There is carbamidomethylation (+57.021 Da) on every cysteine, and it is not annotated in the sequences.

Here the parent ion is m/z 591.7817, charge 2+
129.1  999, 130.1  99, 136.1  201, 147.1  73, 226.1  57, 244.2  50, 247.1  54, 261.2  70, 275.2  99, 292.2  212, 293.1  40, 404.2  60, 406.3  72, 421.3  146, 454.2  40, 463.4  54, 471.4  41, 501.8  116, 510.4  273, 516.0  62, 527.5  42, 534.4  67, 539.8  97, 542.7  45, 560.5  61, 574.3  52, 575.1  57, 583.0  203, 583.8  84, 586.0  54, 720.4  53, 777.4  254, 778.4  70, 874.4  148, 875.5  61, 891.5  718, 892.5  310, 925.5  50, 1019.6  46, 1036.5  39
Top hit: YKNGEGLCNK
ID confidence: 99%
Mods: only the fixed ones
Molecular formula: C49H79N15O17S
Calculated mass: 1181.5499 Da
Precursor mass error: -0.9 ppm
Share of listed intensity explained: 76%
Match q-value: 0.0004
Source protein: Folate receptor-like domain-containing protein (A0A913XAG7)
Protein positions: 171-180
Organism: Exaiptasia diaphana
Measured neutral mass: 1181.549 Da
Peak annotations:
129.1  999 y(1)-H2O, 130.1  99 ?, 136.1  201 ?, 147.1  73 y(1), 226.1  57 ?, 244.2  50 y(2)-NH3, 247.1  54 ?, 261.2  70 y(2), 275.2  99 b(2)-NH3, 292.2  212 b(2), 293.1  40 ?, 404.2  60 y(3)-NH3, 406.3  72 b(3), 421.3  146 y(3), 454.2  40 ?, 463.4  54 b(4), 471.4  41 ?, 501.8  116 ?, 510.4  273 y(9)^2, 516.0  62 ?, 527.5  42 ?, 534.4  67 y(4), 539.8  97 ?, 542.7  45 ?, 560.5  61 ?, 574.3  52 ?, 575.1  57 ?, 583.0  203 parent-H2O^2, 583.8  84 ?, 586.0  54 ?, 720.4  53 y(6), 777.4  254 y(7), 778.4  70 y(7) iso1, 874.4  148 y(8)-NH3, 875.5  61 y(8)-NH3 iso1, 891.5  718 y(8), 892.5  310 y(8) iso1, 925.5  50 ?, 1019.6  46 ?, 1036.5  39 b(9)

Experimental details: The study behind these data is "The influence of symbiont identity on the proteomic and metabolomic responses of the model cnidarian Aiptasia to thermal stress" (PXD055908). The specimen is from Exaiptasia diaphana. The study asks how the identity of the dinoflagellate symbiont (native Breviolum minutum versus non-native Symbiodinium microadriaticum or Durusdinium trenchii) shapes the host proteome and metabolome response of the anemone Aiptasia to heat stress. Inoculated anemones were kept at control temperature or ramped to 32 °C, with 5 replicate jars per symbiont and temperature, and the host fraction was analysed. Conditions of this sample: material: host tissue fraction (symbionts removed). The protein sample was treated with trypsin for digestion. MS/MS on Orbitrap Fusion Lumos, fragmentation by HCD. Expect fragment mass errors of up to 0.5 m/z.